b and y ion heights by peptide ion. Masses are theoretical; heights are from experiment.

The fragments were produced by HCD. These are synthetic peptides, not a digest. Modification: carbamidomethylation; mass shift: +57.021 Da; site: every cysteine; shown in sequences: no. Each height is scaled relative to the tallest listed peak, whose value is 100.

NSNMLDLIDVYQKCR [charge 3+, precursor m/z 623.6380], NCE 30
> 175.1190 9 (y1)
> 202.0822 71 (b2)
> 316.1252 20 (b3)
> 335.1496 17 (y2)
> 377.6869 8 (y5(2+))
> 427.2211 15 (y6(2+))
> 447.1656 10 (b4)
> 463.2446 16 (y3)
> 484.7346 20 (y7(2+))
> 541.2766 28 (y8(2+))
> 591.3032 24 (y4)
> 597.8186 47 (y9(2+))
> 655.3321 100 (y10(2+))
> 711.8741 92 (y11(2+))
> 754.3665 51 (y5)
> 777.3943 52 (y12(2+))
> 834.4158 37 (y13(2+))
> 853.4349 31 (y6)
> 877.9318 17 (y14(2+))
> 968.4619 78 (y7)
> 1081.5459 28 (y8)
> 1194.6300 8 (y9)
> 1309.6569 18 (y10)
> 1422.7410 4 (y11)

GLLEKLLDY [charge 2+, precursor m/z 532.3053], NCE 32
> 171.1128 57 (b2)
> 182.0812 100 (y1)
> 284.1969 26 (b3)
> 297.1081 67 (y2)
> 410.1922 5 (y3)
> 413.2395 14 (b4)
> 447.2526 18 (y7(2+))
> 523.2762 8 (y4)
> 541.3344 9 (b5)
> 651.3712 61 (y5)
> 654.4185 39 (b6)
> 767.5026 26 (b7)
> 780.4138 81 (y6)
> 882.5295 31 (b8)
> 893.4979 72 (y7)

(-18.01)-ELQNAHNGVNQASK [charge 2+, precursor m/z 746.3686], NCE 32
> 147.1128 43 (y1)
> 225.1234 18 (b2)
> 234.1448 100 (y2)
> 305.1819 58 (y3)
> 353.1819 75 (b3)
> 423.6963 2 (b8(2+))
> 433.2405 20 (y4)
> 467.2249 51 (b4)
> 473.2305 4 (b9(2+))
> 477.7412 39 (y9(2+))
> 513.2598 18 (y10(2+))
> 530.2520 21 (b10(2+))
> 538.2620 66 (b5)
> 547.2834 50 (y5)
> 570.2812 18 (y11(2+))
> 594.2812 25 (b11(2+))
> 629.7998 8 (b12(2+))
> 634.3105 9 (y12(2+))
> 646.3519 8 (y6)
> 675.3209 49 (b6)
> 703.3734 58 (y7)
> 789.3638 37 (b7)
> 817.4163 83 (y8)
> 846.3853 33 (b8)
> 945.4537 57 (b9)
> 954.4752 74 (y9)
> 1025.5123 21 (y10)
> 1059.4966 39 (b10)
> 1139.5552 12 (y11)
> 1187.5552 28 (b11)
> 1258.5923 25 (b12)
> 1345.6244 7 (b13)

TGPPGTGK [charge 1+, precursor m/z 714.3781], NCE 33
> 159.0764 1 (b2)
> 204.1343 2 (y2)
> 256.1292 10 (b3)
> 305.1819 5 (y3)
> 353.1819 8 (b4)
> 362.2034 2 (y4)
> 410.2034 8 (b5)
> 459.2562 27 (y5)
> 511.2511 6 (b6)
> 556.3090 100 (y6)
> 568.2725 2 (b7)
> 613.3304 12 (y7)

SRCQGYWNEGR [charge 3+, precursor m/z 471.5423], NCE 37
> 175.1190 21 (y1)
> 232.1404 54 (y2)
> 244.1404 11 (b2)
> 295.1292 4 (b5(2+))
> 331.1562 1 (y5(2+))
> 361.1830 28 (y3)
> 404.1711 8 (b3)
> 469.7005 3 (b7(2+))
> 475.2259 100 (y4)
> 532.2296 13 (b4)
> 589.2511 71 (b5)
> 591.2433 3 (b9(2+))
> 661.3052 91 (y5)
> 752.3145 39 (b6)
> 824.3686 7 (y6)
> 881.3900 5 (y7)
> 938.3937 2 (b7)

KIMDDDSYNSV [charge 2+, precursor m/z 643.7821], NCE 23
> 118.0863 16 (y1)
> 205.1183 73 (y2)
> 242.1863 8 (b2)
> 319.1612 18 (y3)
> 373.2268 16 (b3)
> 482.2245 3 (y4)
> 484.7051 4 (b8(2+))
> 488.2537 11 (b4)
> 541.7266 22 (b9(2+))
> 585.2426 71 (b10(2+))
> 603.2807 12 (b5)
> 718.3076 15 (b6)
> 805.3397 39 (b7)
> 914.3374 3 (y8)
> 968.4030 85 (b8)
> 1082.4459 100 (b9)
> 1169.4779 32 (b10)

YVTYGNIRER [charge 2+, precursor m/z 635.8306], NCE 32
> 175.1190 98 (y1)
> 263.1390 100 (b2)
> 304.1616 18 (y2)
> 364.1867 44 (b3)
> 372.7092 8 (y6(2+))
> 454.2408 25 (y7(2+))
> 460.2627 6 (y3)
> 484.2534 2 (b8(2+))
> 504.7647 98 (y8(2+))
> 554.2989 43 (y9(2+))
> 573.3467 8 (y4)
> 687.3896 8 (y5)
> 744.4111 35 (y6)
> 907.4744 25 (y7)
> 967.4996 15 (b8)
> 1008.5221 69 (y8)
> 1096.5422 32 (b9)
> 1107.5906 6 (y9)

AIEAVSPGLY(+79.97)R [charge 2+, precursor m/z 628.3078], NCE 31
> 175.1190 9 (y1)
> 185.1284 42 (b2)
> 314.1711 34 (b3)
> 343.1571 14 (y5(2+))
> 385.2082 37 (b4)
> 386.6731 6 (y6(2+))
> 418.1486 4 (y2)
> 484.2766 6 (b5)
> 531.2327 1 (y3)
> 571.3086 3 (b6)
> 588.2542 34 (y4)
> 685.3069 100 (y5)
> 772.3389 95 (y6)
> 871.4073 38 (y7)
> 942.4445 39 (y8)
> 1071.4871 19 (y9)

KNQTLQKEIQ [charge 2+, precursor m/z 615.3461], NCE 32
> 147.0764 100 (y1)
> 243.1452 11 (b2)
> 260.1605 37 (y2)
> 389.2031 4 (y3)
> 472.2514 9 (b4)
> 485.7694 55 (b8(2+))
> 517.2980 32 (y4)
> 542.3115 34 (b9(2+))
> 585.3355 15 (b5)
> 645.3566 18 (y5)
> 713.3940 36 (b6)
> 758.4407 13 (y6)
> 841.4890 26 (b7)
> 859.4883 20 (y7)
> 970.5316 36 (b8)
> 987.5469 7 (y8)
> 1083.6157 18 (b9)
> 1101.5898 21 (y9)

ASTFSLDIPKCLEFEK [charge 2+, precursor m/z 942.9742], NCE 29
> 147.1128 11 (y1)
> 260.1241 6 (b3)
> 276.1554 9 (y2)
> 407.1925 4 (b4)
> 423.2238 15 (y3)
> 494.2245 6 (b5)
> 525.7681 2 (y8(2+))
> 552.2664 8 (y4)
> 607.3086 4 (b6)
> 665.3505 6 (y5)
> 696.3656 6 (y11(2+))
> 722.3356 21 (b7)
> 739.8816 9 (y12(2+))
> 813.4158 11 (y13(2+))
> 825.3811 9 (y6)
> 835.4196 6 (b8)
> 863.9396 11 (y14(2+))
> 907.4557 4 (y15(2+))
> 953.4761 4 (y7)
> 1050.5288 100 (y8)
> 1163.6129 21 (y9)
> 1278.6399 30 (y10)
> 1391.7239 11 (y11)
> 1462.7246 6 (b13)
> 1478.7560 19 (y12)
> 1625.8243 4 (y13)
> 1738.8357 2 (b15)

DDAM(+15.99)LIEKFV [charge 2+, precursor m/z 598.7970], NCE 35
> 118.0863 32 (y1)
> 231.0612 71 (b2)
> 265.1547 60 (y2)
> 302.0983 100 (b3)
> 393.2496 55 (y3)
> 448.2515 5 (y7(2+))
> 449.1337 92 (b4)
> 522.2922 41 (y4)
> 562.2177 72 (b5)
> 635.3763 29 (y5)
> 675.3018 27 (b6)
> 748.4603 31 (y6)
> 804.3444 14 (b7)
> 895.4957 12 (y7)
> 932.4393 2 (b8)
> 966.5328 5 (y8)
> 1079.5078 9 (b9)